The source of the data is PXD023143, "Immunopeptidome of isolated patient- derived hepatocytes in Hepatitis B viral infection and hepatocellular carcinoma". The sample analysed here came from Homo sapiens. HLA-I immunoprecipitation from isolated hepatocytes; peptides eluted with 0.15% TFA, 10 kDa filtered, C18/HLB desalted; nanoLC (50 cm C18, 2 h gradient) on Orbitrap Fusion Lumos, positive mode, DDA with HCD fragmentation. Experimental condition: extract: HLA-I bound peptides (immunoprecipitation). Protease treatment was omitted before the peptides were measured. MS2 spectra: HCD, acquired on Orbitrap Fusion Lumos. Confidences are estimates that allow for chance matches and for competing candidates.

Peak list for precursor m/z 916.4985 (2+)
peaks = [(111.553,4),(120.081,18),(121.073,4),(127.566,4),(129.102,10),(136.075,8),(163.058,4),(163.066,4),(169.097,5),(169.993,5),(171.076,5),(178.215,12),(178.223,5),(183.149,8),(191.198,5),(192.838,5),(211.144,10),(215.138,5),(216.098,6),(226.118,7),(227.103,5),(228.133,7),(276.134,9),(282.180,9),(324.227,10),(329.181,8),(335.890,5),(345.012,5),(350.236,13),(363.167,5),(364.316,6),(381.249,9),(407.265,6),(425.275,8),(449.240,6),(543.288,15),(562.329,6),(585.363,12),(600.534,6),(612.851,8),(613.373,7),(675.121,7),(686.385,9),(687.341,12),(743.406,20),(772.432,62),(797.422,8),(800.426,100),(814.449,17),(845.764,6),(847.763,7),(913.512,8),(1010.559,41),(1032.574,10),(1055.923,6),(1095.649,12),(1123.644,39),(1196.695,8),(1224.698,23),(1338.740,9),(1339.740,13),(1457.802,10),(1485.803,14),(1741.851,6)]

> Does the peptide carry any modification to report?
No, none to report.

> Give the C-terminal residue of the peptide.
Threonine (T)

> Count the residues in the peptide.
The peptide has 17 residues.

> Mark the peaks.
1032.574 (y9+), 543.288 (b5+), 687.341 (b7+), 800.426 (b8+), 449.240 (b9++), 1010.559 (b10+), 1123.644 (b11+), 562.329 (b11++), 1224.698 (b12+), 612.851 (b12++), 1338.740 (b13+), 1485.803 (b14+), 743.406 (b14++), 329.181 (y3-H2O+), 772.432 (a8+), 1095.649 (a11+), 1196.695 (a12+), 1457.802 (a14+), 183.149 (internal-IP-CO), 211.144 (internal-IP), 215.138 (internal-LT), 216.098 (internal-TN), 228.133 (internal-QV), 276.134 (internal-FQ), 324.227 (internal-IPL), 363.167 (internal-TNF), 381.249 (internal-GIPL), 425.275 (internal-PLLT), 686.385 (internal-PLLTNF), 120.081 (immonium F), 1339.740 (b13+ M+1)

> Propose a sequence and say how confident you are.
{"RTAVDSGIPLLTNFQVT": "very high"}

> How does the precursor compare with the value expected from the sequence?
The computed m/z is 916.4993; the error is therefore -0.8 ppm.

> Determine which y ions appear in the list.
y9.

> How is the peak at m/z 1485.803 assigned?
m/z: 1485.803 | Ion: b14+ | Description: the first 14 residues (RTAVDSGIPLLTNF), charge 1+